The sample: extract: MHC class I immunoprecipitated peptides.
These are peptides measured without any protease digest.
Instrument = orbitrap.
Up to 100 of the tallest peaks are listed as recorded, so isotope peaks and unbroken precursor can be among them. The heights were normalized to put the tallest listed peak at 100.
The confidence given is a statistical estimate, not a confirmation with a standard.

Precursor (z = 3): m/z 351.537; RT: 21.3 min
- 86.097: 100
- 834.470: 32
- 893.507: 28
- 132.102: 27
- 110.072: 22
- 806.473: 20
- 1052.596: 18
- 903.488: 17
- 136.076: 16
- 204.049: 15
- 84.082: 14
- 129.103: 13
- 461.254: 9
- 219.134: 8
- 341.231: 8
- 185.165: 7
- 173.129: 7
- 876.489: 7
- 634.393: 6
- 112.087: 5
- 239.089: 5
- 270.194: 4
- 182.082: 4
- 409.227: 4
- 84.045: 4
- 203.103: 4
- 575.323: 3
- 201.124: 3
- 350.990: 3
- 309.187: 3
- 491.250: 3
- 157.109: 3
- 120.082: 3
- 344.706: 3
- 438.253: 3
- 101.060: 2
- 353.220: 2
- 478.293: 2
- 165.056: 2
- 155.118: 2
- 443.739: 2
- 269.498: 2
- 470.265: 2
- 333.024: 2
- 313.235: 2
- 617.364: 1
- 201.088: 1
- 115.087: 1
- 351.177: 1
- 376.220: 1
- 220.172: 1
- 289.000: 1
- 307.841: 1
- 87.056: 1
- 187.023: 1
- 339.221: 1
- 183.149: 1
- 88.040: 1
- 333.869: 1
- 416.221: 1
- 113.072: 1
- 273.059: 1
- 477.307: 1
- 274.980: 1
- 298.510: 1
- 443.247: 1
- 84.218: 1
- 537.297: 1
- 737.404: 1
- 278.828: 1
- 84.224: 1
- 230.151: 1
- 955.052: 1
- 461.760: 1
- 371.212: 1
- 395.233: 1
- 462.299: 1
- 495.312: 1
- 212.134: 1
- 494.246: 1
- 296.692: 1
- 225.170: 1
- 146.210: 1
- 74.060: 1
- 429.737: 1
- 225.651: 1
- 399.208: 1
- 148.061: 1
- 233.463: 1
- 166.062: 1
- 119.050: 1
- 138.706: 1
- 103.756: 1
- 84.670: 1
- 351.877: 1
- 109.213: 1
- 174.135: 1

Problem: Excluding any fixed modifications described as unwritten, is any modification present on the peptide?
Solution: The answer is no.

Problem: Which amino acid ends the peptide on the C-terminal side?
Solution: L/I, that is, leucine or isoleucine.

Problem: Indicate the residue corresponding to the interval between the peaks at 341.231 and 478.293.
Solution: The gap is 137.062, which matches histidine (H), residue mass 137.059.

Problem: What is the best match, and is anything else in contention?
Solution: RLAHRAESL (0.99)

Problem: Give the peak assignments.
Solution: 86.097 [L/I immonium]; 834.470 [b7]; 132.102 [y1]; 110.072 [H immonium]; 806.473 [a7]; 1052.596 [parent]; 903.488 [b8-H2O]; 461.254 [b8++]; 219.134 [y2]; 341.231 [b3]; 634.393 [b5]; 112.087 [R-NH3 immonium]; 270.194 [b2]; 409.227 [b7-NH3++]; 84.045 [E-H2O immonium]; 575.323 [y5]; 201.124 [y2-H2O]; 309.187 [b5-NH3++]; 344.706 [b6-NH3++]; 353.220 [b6++]; 478.293 [b4]; 313.235 [a3]; 617.364 [b5-NH3]; 201.088 [internal AE]; 494.246 [internal HRAE]

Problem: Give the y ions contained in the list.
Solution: y1, y2 and y5.

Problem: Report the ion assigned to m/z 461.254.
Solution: m/z 461.254 is identified as b8++, representing the first 8 residues (RLAHRAES), charge 2+.

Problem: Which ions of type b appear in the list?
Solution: b2, b3, b4, b5, b6, b7 and b8.

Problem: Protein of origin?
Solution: TMF-regulated nuclear protein 1 (TRNP1, Q6NT89), residues 140 to 148.